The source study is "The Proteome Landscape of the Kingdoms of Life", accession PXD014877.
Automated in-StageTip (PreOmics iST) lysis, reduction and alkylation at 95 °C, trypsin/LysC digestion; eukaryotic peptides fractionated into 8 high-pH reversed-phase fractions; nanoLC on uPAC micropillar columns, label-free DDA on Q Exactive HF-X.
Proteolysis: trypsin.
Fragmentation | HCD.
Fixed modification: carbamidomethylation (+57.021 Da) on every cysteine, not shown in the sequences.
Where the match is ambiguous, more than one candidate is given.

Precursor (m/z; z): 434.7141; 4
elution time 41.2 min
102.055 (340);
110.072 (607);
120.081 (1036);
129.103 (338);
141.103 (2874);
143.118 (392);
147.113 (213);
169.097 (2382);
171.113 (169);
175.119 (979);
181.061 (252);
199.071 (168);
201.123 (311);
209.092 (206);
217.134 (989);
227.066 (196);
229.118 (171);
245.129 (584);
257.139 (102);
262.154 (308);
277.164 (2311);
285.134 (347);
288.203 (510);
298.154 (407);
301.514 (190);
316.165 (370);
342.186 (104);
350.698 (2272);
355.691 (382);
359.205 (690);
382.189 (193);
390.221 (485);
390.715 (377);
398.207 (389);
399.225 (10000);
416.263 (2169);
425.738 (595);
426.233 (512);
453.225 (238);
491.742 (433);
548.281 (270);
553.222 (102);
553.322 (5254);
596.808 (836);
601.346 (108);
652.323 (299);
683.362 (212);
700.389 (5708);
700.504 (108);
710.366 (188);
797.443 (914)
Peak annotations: a1+ = 102.06 | imm(H) = 110.07 | y1+ = 175.12 | b2-H2O+ = 227.07 | y2+ = 262.15 | y3+ = 359.21 | y10+++ = 398.21 | y8++ = 491.74 | y9++ = 548.28 | y10++ = 596.81 | y5+ = 601.35 | y11-H2O++ = 652.32
Peptide call: EDAVEPIDHENKPSR [90%]
Mods: none
Chemical formula: C72H114N22O28
Precursor mass error: +5.8 ppm
Matched intensity: 11%
Protein: Huntingtin (HTT, A0A8V0YVY1)
Residues: 652-666
Probable second peptide in the scan: APFHQLR, 2+, precursor 434.74. Ions: b2+ = 169.10 | y2+ = 288.20 | b3+ = 316.17 | y3+ = 416.26 | b4+ = 453.23 | y4+ = 553.32 | y5+ = 700.39 | y6+ = 797.44